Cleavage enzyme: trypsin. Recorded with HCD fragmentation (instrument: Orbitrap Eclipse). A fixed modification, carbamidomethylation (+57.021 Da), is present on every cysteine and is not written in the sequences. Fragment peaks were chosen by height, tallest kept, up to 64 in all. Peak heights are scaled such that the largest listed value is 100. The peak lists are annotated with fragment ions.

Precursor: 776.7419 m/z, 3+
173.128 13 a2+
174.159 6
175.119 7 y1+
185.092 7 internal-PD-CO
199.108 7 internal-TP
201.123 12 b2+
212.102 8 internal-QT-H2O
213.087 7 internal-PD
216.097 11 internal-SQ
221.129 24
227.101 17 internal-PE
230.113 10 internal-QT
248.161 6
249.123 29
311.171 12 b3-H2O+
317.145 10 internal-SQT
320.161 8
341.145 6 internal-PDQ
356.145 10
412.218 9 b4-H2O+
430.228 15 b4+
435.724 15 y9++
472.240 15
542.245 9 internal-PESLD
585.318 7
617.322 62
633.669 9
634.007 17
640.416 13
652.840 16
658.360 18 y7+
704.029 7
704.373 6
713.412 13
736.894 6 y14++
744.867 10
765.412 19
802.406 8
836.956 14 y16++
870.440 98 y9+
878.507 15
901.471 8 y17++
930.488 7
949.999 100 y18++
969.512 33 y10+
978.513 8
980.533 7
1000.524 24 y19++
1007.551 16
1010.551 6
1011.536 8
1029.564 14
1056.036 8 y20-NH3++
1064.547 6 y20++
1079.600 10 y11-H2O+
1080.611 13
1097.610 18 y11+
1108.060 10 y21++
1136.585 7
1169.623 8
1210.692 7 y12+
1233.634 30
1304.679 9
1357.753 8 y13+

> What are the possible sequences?
LSQTPESLDFLKVPDQGAAGVR - 99%
Probable second peptide in the scan: TFAPEEISAM[Oxidation]VLTK, charge 2, m/z 776.90; its peaks: y2+ 248.16, b2+ 249.12, b3+ 320.16, y7+ 765.41, y10+ 1136.59, y11+ 1233.63, y12+ 1304.68